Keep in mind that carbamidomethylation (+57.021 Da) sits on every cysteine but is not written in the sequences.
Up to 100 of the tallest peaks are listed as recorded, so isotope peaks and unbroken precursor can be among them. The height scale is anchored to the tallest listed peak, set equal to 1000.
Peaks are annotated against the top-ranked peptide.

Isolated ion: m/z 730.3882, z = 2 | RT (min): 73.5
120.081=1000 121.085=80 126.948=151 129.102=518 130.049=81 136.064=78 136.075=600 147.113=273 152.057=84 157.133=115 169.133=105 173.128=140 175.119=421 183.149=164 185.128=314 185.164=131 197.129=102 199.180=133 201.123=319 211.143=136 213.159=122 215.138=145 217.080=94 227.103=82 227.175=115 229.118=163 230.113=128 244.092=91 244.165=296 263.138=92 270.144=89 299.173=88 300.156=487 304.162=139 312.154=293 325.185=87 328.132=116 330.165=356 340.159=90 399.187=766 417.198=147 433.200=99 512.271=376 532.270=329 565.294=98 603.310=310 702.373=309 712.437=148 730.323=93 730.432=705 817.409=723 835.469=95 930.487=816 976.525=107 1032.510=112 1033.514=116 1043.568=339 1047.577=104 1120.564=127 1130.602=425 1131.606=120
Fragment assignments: 175.12 [y1 +R], 304.16 [y2 +E], 433.20 [y3 +E], 532.27 [y4 +V], 603.31 [y5 +A], 702.37 [y6 +V], 817.41 [y7 +D], 930.49 [y8 +L], 1043.57 [y9 +L], 1130.60 [y10 +S], 130.05 [b1 +(ac)-S], 217.08 [b2 +S], 330.17 [b3 +L], 417.20 [b4 +S], 312.15 [b3-H2O], 399.19 [b4-H2O], 512.27 [b5-H2O], 173.13 [internal SL-CO], 199.18 [internal LL-CO], 201.12 [internal SL], 227.18 [internal LL], 229.12 [internal LD], 300.16 [internal AVE], 1131.61 [y10 isotope]
Putative IDs:
  (ac)-SSLSLLDVAVEER (confidence 99%)
Chemical formula: C62H106N16O24 | Explained intensity: 52%

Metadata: The peptides come from proteins digested with trypsin. Ions fragmented via HCD.